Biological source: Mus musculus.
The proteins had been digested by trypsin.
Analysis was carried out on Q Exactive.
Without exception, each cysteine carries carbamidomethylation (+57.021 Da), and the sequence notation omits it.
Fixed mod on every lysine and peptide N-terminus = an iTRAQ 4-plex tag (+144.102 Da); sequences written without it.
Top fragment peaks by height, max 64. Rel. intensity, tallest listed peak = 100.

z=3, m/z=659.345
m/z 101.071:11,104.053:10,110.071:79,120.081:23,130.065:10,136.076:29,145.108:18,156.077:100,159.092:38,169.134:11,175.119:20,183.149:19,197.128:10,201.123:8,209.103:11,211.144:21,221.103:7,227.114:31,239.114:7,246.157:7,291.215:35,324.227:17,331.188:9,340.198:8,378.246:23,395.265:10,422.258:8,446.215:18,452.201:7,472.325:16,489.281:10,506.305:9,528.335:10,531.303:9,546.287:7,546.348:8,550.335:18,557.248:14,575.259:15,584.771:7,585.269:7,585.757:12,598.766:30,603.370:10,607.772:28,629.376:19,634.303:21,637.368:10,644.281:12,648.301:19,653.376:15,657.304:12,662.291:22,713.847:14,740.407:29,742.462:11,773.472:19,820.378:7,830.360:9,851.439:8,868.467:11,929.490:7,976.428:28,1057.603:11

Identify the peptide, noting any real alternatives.
1. WDESWQHTVLPLLAH (confidence 99%)

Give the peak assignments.
- 156.077: y1
- 110.071: Imm-H
- 159.092: Imm-W
- 227.114: y2
- 598.766: b8-18^2
- 976.428: b6
- 607.772: b8^2
- 662.291: b4
- 211.144: int. LP
- 648.301: b9-18^2
- 183.149: int. LP-28
- 550.335: y5
- 446.215: b2
- 145.108: cleaved tag
- 324.227: int. LPL
- 575.259: b3
- 557.248: b7^2
- 713.847: b10^2
- 657.304: b9^2
- 644.281: b4-18
- 209.103: y2-18
- 101.071: Imm-Q
- 395.265: int. PLLA
- 331.188: b1
- 830.360: b5-18
- 201.123: int. TV
- 340.198: y3
- 221.103: int. HT-18
- 239.114: int. HT
- 452.201: int. WQH

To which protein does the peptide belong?
Chitobiosyldiphosphodolichol beta-mannosyltransferase (Alg1, Q921Q3), residues 449 to 463.

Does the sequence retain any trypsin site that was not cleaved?
Zero.

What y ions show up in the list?
y1, y2, y3 and y5.

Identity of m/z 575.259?
Peak m/z 575.259 -> b3: the first 3 residues (WDE), charge 1+.